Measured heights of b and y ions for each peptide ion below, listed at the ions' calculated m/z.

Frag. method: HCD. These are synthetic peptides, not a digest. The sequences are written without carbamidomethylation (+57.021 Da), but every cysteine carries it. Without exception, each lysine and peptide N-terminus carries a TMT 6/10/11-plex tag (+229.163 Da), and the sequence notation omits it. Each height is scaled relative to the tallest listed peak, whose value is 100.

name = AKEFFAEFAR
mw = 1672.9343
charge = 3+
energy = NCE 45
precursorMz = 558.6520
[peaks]
175.12 , 100 (y(1))
246.16 , 12 (y(2))
301.21 , 18 (b(1))
329.74 , 6 (b(2)++)
393.22 , 41 (y(3))
394.26 , 46 (b(3)++)
467.79 , 48 (b(4)++)
522.27 , 9 (y(4))
541.33 , 61 (b(5)++)
576.84 , 42 (b(6)++)
593.30 , 15 (y(5))
641.37 , 28 (b(7)++)
687.37 , 3 (y(9)++)
740.37 , 12 (y(6))
750.42 , 4 (b(9)++)
787.51 , 3 (b(3))
887.44 , 14 (y(7))
934.58 , 2 (b(4))
1016.48 , 7 (y(8))
1081.64 , 2 (b(5))
$$$$

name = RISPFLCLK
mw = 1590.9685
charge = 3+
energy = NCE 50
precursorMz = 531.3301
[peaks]
193.64 , 72 (b(1)++)
250.18 , 6 (b(2)++)
293.70 , 20 (b(3)++)
342.22 , 16 (b(4)++)
376.28 , 100 (y(1))
386.27 , 42 (b(1))
415.76 , 22 (b(5)++)
472.30 , 5 (b(6)++)
489.36 , 46 (y(2))
499.36 , 6 (b(2))
586.39 , 8 (b(3))
649.39 , 36 (y(3))
683.44 , 10 (b(4))
762.47 , 9 (y(4))
830.51 , 19 (b(5))
909.54 , 2 (y(5))
943.59 , 4 (b(6))
1006.60 , 1 (y(6))
$$$$

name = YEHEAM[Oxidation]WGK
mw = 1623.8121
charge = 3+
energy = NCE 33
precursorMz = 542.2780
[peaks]
310.19 , 3 (y(3)++)
330.17 , 41 (b(3)++)
376.28 , 16 (y(1))
383.71 , 8 (y(4)++)
393.23 , 2 (b(1))
394.69 , 79 (b(4)++)
419.23 , 1 (y(5)++)
430.21 , 100 (b(5)++)
433.30 , 98 (y(2))
503.73 , 76 (b(6)++)
522.28 , 23 (b(2))
596.77 , 3 (b(7)++)
619.38 , 87 (y(3))
625.28 , 2 (b(8)++)
659.34 , 28 (b(3))
766.41 , 14 (y(4))
788.38 , 16 (b(4))
837.45 , 8 (y(5))
859.41 , 11 (b(5))
1006.45 , 2 (b(6))
$$$$

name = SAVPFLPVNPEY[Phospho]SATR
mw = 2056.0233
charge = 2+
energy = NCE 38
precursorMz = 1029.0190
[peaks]
175.12 , 8 (y(1))
276.17 , 3 (y(2))
317.20 , 22 (b(1))
347.20 , 3 (y(3))
388.24 , 100 (b(2))
434.24 , 3 (y(4))
487.31 , 91 (b(3))
584.36 , 3 (b(4))
607.27 , 1 (y(10)++)
677.27 , 6 (y(5))
731.43 , 17 (b(5))
844.51 , 14 (b(6))
903.36 , 12 (y(7))
1017.40 , 7 (y(8))
1040.63 , 1 (b(8))
1116.47 , 2 (y(9))
1154.68 , 2 (b(9))
1213.52 , 21 (y(10))
1326.61 , 3 (y(11))
1570.73 , 18 (y(13))
$$$$

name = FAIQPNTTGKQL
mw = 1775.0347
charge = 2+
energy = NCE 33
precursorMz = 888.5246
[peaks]
377.24 , 45 (b(1))
448.28 , 74 (b(2))
544.32 , 5 (y(8)++)
561.36 , 77 (b(3))
617.42 , 6 (y(3))
674.44 , 16 (y(4))
689.42 , 100 (b(4))
758.95 , 20 (b(10)++)
775.49 , 11 (y(5))
822.98 , 22 (b(11)++)
876.54 , 8 (y(6))
900.51 , 4 (b(6))
990.58 , 5 (y(7))
1001.56 , 3 (b(7))
1087.63 , 75 (y(8))
1102.61 , 3 (b(8))
1159.63 , 2 (b(9))
1215.69 , 16 (y(9))
1328.77 , 8 (y(10))
1399.81 , 8 (y(11))
$$$$

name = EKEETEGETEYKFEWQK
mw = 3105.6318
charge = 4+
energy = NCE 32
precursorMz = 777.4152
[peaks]
359.21 , 15 (b(1))
376.28 , 62 (y(1))
423.26 , 38 (b(3)++)
487.78 , 54 (b(4)++)
504.33 , 31 (y(2))
538.31 , 31 (b(5)++)
602.83 , 54 (b(6)++)
631.34 , 15 (b(7)++)
662.39 , 15 (y(6)++)
690.41 , 62 (y(3))
695.86 , 62 (b(8)++)
714.38 , 54 (b(12)+++)
743.93 , 54 (y(7)++)
746.38 , 23 (b(9)++)
763.40 , 31 (b(13)+++)
806.42 , 100 (b(14)+++)
808.45 , 15 (y(8)++)
810.90 , 62 (b(10)++)
819.46 , 38 (y(4))
858.97 , 31 (y(9)++)
868.44 , 23 (b(15)+++)
892.44 , 15 (b(11)++)
911.13 , 23 (b(16)+++)
916.82 , 23 (y(16)+++)
923.49 , 8 (y(10)++)
952.00 , 54 (y(11)++)
966.52 , 38 (y(5))
1016.53 , 8 (y(12)++)
1067.05 , 38 (y(13)++)
1071.06 , 8 (b(12)++)
1131.57 , 31 (y(14)++)
1196.09 , 8 (y(15)++)
1209.12 , 8 (b(14)++)
$$$$

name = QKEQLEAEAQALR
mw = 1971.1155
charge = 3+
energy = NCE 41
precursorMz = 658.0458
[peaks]
175.12 , 100 (y(1))
288.20 , 13 (y(2))
358.23 , 31 (b(1))
359.24 , 15 (y(3))
422.77 , 41 (b(3)++)
486.80 , 64 (b(4)++)
487.30 , 52 (y(4))
543.34 , 34 (b(5)++)
558.34 , 47 (y(5))
607.86 , 68 (b(6)++)
643.38 , 43 (b(7)++)
687.38 , 20 (y(6))
707.90 , 67 (b(8)++)
743.42 , 31 (b(9)++)
758.42 , 44 (y(7))
807.45 , 10 (b(10)++)
807.95 , 21 (y(12)++)
844.53 , 4 (b(3))
887.46 , 30 (y(8))
972.59 , 6 (b(4))
1000.54 , 19 (y(9))
1085.67 , 3 (b(5))
1128.60 , 22 (y(10))
1214.71 , 4 (b(6))
1257.64 , 18 (y(11))
$$$$

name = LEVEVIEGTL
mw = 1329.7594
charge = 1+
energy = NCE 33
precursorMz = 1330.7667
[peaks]
343.25 , 14 (b(1))
472.30 , 40 (b(2))
571.37 , 27 (b(3))
700.41 , 100 (b(4))
799.48 , 88 (b(5))
912.56 , 44 (b(6))
1041.60 , 31 (b(7))
1098.62 , 10 (b(8))
1199.67 , 7 (b(9))
$$$$

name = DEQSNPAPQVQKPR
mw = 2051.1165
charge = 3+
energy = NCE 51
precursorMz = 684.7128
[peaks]
175.12 , 20 (y(1))
272.17 , 30 (y(2))
345.20 , 86 (b(1))
474.24 , 100 (b(2))
541.34 , 5 (y(7)++)
602.30 , 92 (b(3))
629.43 , 5 (y(3))
689.33 , 56 (b(4))
757.49 , 5 (y(4))
803.37 , 69 (b(5))
856.56 , 5 (y(5))
900.43 , 5 (b(6))
971.46 , 2 (b(7))
984.62 , 4 (y(6))
1081.67 , 18 (y(7))
1152.71 , 3 (y(8))
1249.76 , 3 (y(9))
$$$$

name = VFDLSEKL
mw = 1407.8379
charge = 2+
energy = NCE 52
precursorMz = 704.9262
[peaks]
329.24 , 96 (b(1))
476.31 , 22 (b(2))
489.36 , 17 (y(2))
591.33 , 100 (b(3))
618.40 , 3 (y(3))
704.42 , 9 (b(4))
705.43 , 13 (y(4))
791.45 , 7 (b(5))
818.52 , 2 (y(5))
920.49 , 2 (b(6))
$$$$

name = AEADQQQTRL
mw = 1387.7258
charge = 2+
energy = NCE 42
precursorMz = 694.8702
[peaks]
288.20 , 6 (y(2))
301.21 , 26 (b(1))
389.25 , 6 (y(3))
430.25 , 35 (b(2))
501.29 , 23 (b(3))
517.31 , 5 (y(4))
616.31 , 100 (b(4))
629.32 , 8 (b(9)++)
645.37 , 5 (y(5))
744.37 , 30 (b(5))
773.43 , 55 (y(6))
872.43 , 19 (b(6))
888.45 , 4 (y(7))
959.49 , 12 (y(8))
1000.49 , 6 (b(7))
1088.53 , 8 (y(9))
$$$$

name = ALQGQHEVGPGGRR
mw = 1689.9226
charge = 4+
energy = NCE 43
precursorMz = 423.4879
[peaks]
175.12 , 47 (y(1))
271.66 , 15 (y(5)++)
300.17 , 31 (y(6)++)
301.21 , 100 (b(1))
322.17 , 7 (y(9)+++)
331.22 , 1 (y(2))
349.71 , 25 (y(7)++)
388.24 , 2 (y(3))
414.23 , 22 (y(8)++)
414.29 , 74 (b(2))
432.75 , 3 (b(6)++)
445.26 , 5 (y(4))
482.76 , 6 (y(9)++)
497.27 , 3 (b(7)++)
542.35 , 26 (b(3))
575.30 , 3 (y(11)++)
599.37 , 24 (b(4))
698.41 , 5 (y(7))
727.43 , 12 (b(5))
827.45 , 1 (y(8))
$$$$

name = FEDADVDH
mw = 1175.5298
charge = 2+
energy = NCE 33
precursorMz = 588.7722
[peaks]
156.08 , 100 (y(1))
271.10 , 42 (y(2))
370.17 , 13 (y(3))
377.24 , 6 (b(1))
485.20 , 2 (y(4))
506.28 , 8 (b(2))
556.24 , 4 (y(5))
621.31 , 28 (b(3))
692.35 , 8 (b(4))
807.37 , 66 (b(5))
906.44 , 12 (b(6))
1021.47 , 45 (b(7))
$$$$